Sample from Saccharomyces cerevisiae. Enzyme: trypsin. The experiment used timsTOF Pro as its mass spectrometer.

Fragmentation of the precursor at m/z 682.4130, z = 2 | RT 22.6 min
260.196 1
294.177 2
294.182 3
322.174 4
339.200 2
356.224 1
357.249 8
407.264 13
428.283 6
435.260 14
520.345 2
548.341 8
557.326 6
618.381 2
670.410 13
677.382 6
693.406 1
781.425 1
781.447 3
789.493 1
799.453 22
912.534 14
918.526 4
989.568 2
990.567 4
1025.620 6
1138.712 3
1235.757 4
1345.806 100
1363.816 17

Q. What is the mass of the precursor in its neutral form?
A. Taking the proton mass 1.00728 off the m/z and then multiplying by 2 gives 1362.811 Da.

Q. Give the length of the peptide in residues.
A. Peptide length = 12 residues.

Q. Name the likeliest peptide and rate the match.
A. QPILLELEAPIK
Confidence: 0.99
Runners-up: nothing close

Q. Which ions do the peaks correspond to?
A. 260.20 -> y2; 357.25 -> y3; 428.28 -> y4; 557.33 -> y5; 670.41 -> y6; 799.45 -> y7; 912.53 -> y8; 1025.62 -> y9; 1138.71 -> y10; 1235.76 -> y11; 618.38 -> y11^2+; 339.20 -> b3; 781.45 -> y7-H2O; 322.17 -> b3-NH3; 435.26 -> b4-NH3; 548.34 -> b5-NH3; 677.38 -> b6-NH3; 918.53 -> b8-H2O; 989.57 -> b9-H2O; 1363.82 -> precursor

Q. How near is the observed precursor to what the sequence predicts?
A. -0.6 ppm, based on a calculated m/z of 682.4134.

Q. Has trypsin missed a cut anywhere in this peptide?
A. No.

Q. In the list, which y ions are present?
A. y2, y3, y4, y5, y6, y7, y8, y9, y10 and y11.

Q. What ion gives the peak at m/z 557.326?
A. Peak at m/z 557.326, assigned y5: the last 5 residues (EAPIK), charge 1+.